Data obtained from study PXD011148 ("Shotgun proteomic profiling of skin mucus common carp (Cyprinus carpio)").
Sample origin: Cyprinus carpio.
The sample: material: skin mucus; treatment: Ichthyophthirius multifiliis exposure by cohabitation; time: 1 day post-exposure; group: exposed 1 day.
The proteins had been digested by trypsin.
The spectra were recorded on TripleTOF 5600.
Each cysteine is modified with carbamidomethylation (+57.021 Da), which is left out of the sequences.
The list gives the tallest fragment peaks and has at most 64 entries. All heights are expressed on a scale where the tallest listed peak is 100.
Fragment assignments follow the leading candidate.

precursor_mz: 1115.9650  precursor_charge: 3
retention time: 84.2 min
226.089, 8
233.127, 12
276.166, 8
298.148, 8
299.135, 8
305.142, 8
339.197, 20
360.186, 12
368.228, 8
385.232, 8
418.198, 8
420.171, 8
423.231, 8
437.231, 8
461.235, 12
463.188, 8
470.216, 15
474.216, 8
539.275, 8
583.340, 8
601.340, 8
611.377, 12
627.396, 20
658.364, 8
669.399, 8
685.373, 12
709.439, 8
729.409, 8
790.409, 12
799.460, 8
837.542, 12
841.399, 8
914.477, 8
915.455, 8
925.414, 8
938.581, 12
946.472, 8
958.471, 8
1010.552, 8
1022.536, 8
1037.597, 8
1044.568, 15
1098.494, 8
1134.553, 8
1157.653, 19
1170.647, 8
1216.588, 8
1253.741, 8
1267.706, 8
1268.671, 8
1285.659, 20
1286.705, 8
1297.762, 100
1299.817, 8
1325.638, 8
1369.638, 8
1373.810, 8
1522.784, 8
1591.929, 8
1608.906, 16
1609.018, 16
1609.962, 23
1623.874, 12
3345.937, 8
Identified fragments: 470.216 b5-H2O | 627.396 y6 | 729.409 b7 | 837.542 y8 | 938.581 y9 | 1044.568 b10 | 1157.653 b11 | 1267.706 b12-H2O | 1268.671 b12-NH3 | 1297.762 y12 | 1591.929 y15-NH3 | 1623.874 b15
Call: GELSTIKSEVLQPIQNPTLPYVTPIPGGLRK
Confidence: 90%
Chemical formula: C152H253N39O45; Matched intensity: 33%; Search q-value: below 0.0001; Protein's organism: Cyprinus carpio; Order taken from the database: G1-K7, S8-V10, Q12-Q15, N16-L19, P20-V22, P24-I25, P26-K31